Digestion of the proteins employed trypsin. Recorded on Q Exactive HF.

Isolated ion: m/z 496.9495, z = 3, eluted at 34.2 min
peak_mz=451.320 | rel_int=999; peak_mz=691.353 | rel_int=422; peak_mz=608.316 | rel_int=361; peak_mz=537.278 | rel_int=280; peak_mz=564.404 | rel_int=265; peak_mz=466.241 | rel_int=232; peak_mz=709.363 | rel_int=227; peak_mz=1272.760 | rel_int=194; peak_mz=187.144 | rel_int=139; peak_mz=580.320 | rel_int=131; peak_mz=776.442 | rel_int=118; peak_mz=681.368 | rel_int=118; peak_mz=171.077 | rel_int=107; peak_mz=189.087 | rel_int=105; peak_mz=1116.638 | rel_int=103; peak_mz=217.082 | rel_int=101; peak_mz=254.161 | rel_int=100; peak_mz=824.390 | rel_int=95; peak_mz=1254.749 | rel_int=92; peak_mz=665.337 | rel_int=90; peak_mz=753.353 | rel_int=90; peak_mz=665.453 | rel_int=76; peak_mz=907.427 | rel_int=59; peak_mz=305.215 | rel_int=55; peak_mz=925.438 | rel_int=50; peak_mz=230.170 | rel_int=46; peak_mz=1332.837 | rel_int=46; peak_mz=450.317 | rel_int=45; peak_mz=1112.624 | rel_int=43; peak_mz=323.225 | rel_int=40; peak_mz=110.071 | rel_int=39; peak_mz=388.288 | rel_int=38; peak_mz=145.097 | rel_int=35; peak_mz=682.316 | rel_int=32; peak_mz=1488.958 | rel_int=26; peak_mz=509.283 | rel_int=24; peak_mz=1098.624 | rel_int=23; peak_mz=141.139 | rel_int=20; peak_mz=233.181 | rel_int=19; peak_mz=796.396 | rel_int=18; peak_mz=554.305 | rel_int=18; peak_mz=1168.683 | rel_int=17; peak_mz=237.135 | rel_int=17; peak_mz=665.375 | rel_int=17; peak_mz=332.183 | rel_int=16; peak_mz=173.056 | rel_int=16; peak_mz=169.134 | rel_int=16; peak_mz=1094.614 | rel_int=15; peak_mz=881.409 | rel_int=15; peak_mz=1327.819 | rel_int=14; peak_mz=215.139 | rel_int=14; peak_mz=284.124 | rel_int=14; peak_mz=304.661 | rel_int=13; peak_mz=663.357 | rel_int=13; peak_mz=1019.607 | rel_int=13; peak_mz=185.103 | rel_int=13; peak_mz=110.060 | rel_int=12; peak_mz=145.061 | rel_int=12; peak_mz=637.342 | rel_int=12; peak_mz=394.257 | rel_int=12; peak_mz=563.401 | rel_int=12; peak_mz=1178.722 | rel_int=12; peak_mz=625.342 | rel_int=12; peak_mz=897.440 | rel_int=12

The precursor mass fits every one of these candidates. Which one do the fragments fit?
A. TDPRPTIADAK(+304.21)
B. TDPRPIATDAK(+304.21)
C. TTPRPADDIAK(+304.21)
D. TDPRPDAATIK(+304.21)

Best fit: D

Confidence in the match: firm, 99%
Identified fragments:
189.09,a2
217.08,b2
284.12,internal PDA
305.22,tag ion
451.32,y1
466.24,internal DPRP
537.28,internal PRPDA
564.40,y2
608.32,internal PRPDAA
665.45,y3
682.32,b6
753.35,b7
796.40,a8
824.39,b8
897.44,a9
907.43,b9-H2O
925.44,b9
1019.61,y7
1254.75,y9-H2O
1272.76,y9